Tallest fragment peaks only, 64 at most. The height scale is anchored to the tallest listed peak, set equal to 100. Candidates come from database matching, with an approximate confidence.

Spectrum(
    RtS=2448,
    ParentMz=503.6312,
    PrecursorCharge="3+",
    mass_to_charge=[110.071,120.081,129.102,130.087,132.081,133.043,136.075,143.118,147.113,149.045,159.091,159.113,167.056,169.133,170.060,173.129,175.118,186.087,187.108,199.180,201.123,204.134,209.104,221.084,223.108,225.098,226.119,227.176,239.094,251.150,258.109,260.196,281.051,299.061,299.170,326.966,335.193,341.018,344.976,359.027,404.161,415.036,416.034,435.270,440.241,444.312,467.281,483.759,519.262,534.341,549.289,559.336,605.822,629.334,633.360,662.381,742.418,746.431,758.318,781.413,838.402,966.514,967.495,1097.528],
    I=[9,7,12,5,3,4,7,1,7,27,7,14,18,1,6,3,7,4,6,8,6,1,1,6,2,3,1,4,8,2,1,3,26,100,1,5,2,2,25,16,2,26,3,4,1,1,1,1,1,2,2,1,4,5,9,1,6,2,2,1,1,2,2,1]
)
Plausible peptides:
1. ILHAVQTIGQLSTK, 0.90
PTMs: none; Chemical formula: C67H117N19O20; Bond coverage: 7 of 13; Protein match: Uncharacterized protein LOC409465 (LOC409465, A0A7M7MNW1); Position in protein: 777-790; Taxon: Apis mellifera
Identified fragments:
129.102 → y1-H2O
633.360 → y6
110.071 → immonium H
199.180 → a2
147.113 → y1
130.087 → y1-NH3
435.270 → b4
227.176 → b2
534.341 → b5
335.193 → y3
467.281 → b9^2+

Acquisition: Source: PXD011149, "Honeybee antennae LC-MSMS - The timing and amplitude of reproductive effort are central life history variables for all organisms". The sample was taken from Apis mellifera. The sample was digested using trypsin. The measurements were made on Q Exactive.